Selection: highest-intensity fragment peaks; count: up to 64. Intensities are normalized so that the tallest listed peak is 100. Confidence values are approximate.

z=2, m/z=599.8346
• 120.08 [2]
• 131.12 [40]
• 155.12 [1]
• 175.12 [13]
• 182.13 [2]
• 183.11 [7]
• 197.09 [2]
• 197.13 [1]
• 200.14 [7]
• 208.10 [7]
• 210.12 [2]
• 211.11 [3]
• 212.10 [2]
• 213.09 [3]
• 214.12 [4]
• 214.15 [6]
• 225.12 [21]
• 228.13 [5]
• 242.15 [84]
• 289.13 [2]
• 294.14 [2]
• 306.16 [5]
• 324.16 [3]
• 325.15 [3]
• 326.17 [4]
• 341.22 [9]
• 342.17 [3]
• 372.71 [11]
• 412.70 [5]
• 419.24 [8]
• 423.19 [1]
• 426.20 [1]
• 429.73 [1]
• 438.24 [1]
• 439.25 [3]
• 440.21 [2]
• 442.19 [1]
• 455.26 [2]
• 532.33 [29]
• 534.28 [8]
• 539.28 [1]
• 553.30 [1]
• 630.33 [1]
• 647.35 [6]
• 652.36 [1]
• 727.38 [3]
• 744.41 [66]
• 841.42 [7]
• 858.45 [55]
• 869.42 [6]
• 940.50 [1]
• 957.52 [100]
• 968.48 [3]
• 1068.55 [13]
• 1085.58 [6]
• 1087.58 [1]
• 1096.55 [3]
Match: IQVNPDILMR, probability 0.99
Formula: C52H91N15O15S | Error: +0.6 ppm | Backbone bonds with an ion: 9 of 9 | From protein: cAMP-activated global transcriptional regulator CRP (crp, P0ACK0) | Neutral mass: 1197.655 Da
What each peak is:
ion	m/z
y1	175.12
QV-CO internal	200.14
NP internal	212.10
PD internal	213.09
VN internal	214.12
a2	214.15
b2-NH3	225.12
QV internal	228.13
b2	242.15
y2-NH3	289.13
y2	306.16
PDI internal	326.17
b3	341.22
y6++	372.71
y3	419.24
VNPD internal	426.20
y7++	429.73
b4-NH3	438.24
PDIL internal	439.25
NPDI internal	440.21
b4	455.26
y4	532.33
y9-H2O++	534.28
y5-NH3	630.33
y5	647.35
y6-NH3	727.38
y6	744.41
y7-NH3	841.42
y7	858.45
y8-NH3	940.50
y8	957.52
y9-NH3	1068.55
y9	1085.58

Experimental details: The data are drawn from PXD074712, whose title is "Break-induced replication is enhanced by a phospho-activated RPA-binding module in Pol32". Organisms in this study: Escherichia coli and Saccharomyces cerevisiae. The sample: material: recombinant Trx-Pol32 RBM (aa 248-264) fusion protein expressed in E. coli; treatment: in vitro kinase reaction with TAP-tagged Cka2. Proteins were subjected to digestion with trypsin. The instrument was Orbitrap Exploris 480, and the fragmentation method was HCD.